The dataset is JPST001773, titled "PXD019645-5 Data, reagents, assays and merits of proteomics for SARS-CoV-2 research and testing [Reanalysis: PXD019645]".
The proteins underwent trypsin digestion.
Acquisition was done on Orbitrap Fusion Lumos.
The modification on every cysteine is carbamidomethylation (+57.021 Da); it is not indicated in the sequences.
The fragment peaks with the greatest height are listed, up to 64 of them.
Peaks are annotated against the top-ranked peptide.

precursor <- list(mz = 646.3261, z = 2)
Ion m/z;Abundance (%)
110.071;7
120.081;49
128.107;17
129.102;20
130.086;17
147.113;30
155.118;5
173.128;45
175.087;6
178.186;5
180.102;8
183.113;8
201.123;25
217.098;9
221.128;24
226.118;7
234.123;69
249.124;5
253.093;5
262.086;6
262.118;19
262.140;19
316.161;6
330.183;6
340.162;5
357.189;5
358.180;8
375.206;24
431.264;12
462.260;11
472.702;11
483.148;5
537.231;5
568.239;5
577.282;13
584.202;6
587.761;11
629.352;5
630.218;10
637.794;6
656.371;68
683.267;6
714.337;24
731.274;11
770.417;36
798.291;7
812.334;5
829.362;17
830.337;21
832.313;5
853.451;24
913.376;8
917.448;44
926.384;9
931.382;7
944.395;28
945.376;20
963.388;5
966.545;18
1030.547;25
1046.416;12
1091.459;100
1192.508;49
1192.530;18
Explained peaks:
mz,ion
147.11,y1 +K
431.26,y4 +NGL
656.37,y6 +PQ
770.42,y7 +N
917.45,y8 +M[Oxidation]
1030.55,y9 +L
262.12,b2 +NF
375.21,b3 +L
129.10,y1-H2O
130.09,y1-NH3
853.45,y8-CH4SO
357.19,b3-H2O
358.18,b3-NH3
234.12,a2
340.16,int(NPQ)
120.08,imm. F
Candidate: NFLM[Oxidation]NPQNGLK
Confidence in the match: 99%
Modified residues: oxidation on M4 | Formula: C56H90N16O17S | Calculated mass: 1290.6391 Da | Precursor error: -1.1 ppm | Backbone bonds with an ion: 6 of 10 | Neutral mass: 1290.638 Da